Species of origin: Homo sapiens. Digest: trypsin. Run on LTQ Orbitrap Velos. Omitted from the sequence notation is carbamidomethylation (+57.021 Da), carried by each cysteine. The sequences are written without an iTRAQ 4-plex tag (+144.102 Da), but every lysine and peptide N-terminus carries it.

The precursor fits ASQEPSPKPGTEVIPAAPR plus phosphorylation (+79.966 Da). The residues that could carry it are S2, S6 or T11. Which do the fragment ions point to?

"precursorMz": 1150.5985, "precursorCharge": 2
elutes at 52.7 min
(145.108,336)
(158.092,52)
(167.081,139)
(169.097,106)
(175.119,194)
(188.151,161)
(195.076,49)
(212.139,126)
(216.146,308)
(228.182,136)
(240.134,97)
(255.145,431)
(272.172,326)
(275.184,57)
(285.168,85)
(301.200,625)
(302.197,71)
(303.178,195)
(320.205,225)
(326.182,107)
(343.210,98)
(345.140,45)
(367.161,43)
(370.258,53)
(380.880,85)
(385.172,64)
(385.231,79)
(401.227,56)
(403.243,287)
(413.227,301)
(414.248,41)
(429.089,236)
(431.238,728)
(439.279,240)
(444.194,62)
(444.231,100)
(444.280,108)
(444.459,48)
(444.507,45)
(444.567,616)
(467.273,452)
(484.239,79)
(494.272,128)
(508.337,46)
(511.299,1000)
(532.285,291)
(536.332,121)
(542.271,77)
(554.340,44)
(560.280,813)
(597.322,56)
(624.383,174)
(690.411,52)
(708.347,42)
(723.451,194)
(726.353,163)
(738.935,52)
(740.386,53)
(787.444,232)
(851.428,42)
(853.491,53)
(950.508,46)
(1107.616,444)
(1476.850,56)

Checked against b2 at 303.178, b3 at 431.238 and b4 at 560.280: S6 fits, no fit for S2. The evidence from y12²⁺ at 690.411, y13²⁺ at 738.935 and y11 at 1107.616 fits S6 and not T11. The peptide is ASQEPS[Phospho]PKPGTEVIPAAPR; the site is S6.

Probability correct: 0.99
Ions assigned:
- y1 +R, 175.119
- y2 +P, 272.172
- y3 +A, 343.210
- y4 +A, 414.248
- y5 +P, 511.299
- y6 +I, 624.383
- y7 +V, 723.451
- y11, 1107.616
- y12²⁺ +K, 690.411
- y13²⁺ +P, 738.935
- b1 +A, 216.146
- b2 +S, 303.178
- b3 +Q, 431.238
- b4 +E, 560.280
- y1-NH3, 158.092
- y2-NH3, 255.145
- y3-NH3, 326.182
- y5-NH3, 494.272
- b2-H2O, 285.168
- b3-H2O, 413.227
- b4-H2O, 542.271
- b6-H3PO4, 726.353
- b12-H3PO4²⁺, 740.386
- a1, 188.151
- a2, 275.184
- a3, 403.243
- a4, 532.285
- internal-PA, 169.097
- internal-PAA, 240.134
- internal-SQE, 345.140
- internal-PK, 370.258
- internal-PGTE, 385.172
- internal-PGTEV, 484.239
- internal-PGTEVI, 597.322
- tag ion, 145.108